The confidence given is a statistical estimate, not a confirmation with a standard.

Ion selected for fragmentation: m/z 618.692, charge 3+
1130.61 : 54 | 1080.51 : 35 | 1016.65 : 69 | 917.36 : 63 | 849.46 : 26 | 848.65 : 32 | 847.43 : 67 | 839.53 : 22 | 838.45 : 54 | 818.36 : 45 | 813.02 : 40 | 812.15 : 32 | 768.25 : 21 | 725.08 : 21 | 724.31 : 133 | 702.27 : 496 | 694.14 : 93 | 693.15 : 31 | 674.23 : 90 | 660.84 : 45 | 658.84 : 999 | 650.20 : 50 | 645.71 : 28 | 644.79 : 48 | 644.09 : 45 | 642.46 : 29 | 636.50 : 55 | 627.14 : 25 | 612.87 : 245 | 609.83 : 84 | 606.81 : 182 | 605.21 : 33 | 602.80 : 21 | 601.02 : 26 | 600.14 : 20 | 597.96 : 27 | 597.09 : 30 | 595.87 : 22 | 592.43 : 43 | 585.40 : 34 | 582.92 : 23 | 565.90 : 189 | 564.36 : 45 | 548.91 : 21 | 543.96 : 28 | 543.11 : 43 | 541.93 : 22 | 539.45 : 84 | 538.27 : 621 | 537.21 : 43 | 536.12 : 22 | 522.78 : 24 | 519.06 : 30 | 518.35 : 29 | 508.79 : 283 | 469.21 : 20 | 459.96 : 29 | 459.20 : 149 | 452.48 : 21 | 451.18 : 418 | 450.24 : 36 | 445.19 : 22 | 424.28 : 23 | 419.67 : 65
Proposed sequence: [iTRAQ8plex]-TVSPEVVNWSK[iTRAQ8plex]
Conf.: 0.99
Alternative assignments: none
Modified residues: an iTRAQ 8-plex tag on the N-terminus and an iTRAQ 8-plex tag on K11; Formula: C70[13C]14H136N20[15N]2O24; Share of listed intensity explained: 69%; Cleavages seen: 7 of 10; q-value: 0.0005; Neutral mass: 1853.054 Da; Residues the ladder does not order: T1-S3, P4-E5
What each peak is: 451.18 is y1, 459.20 is b6^2, 469.21 is y5^2, 508.79 is b7^2, 538.27 is y2, 539.45 is y2 iso1, 564.36 is a3, 565.90 is b8^2, 592.43 is b3, 612.87 is precursor-H2O^3, 658.84 is b9^2, 702.27 is b10^2, 724.31 is y3, 818.36 is b5, 838.45 is y4, 839.53 is y4 iso1, 917.36 is b6, 1016.65 is b7, 1130.61 is b8

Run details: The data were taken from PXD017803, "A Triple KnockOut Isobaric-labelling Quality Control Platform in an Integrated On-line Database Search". The sample originates from Saccharomyces cerevisiae. Yeast digests labelled with TMTpro following the SL-TMT protocol; analysed on Orbitrap Fusion/Fusion Lumos by real-time search SPS-MS3 or high-resolution MS2. For digestion, trypsin was used. Fragmentation: CID. Low-resolution MS/MS; allow 0.5 m/z on fragment masses.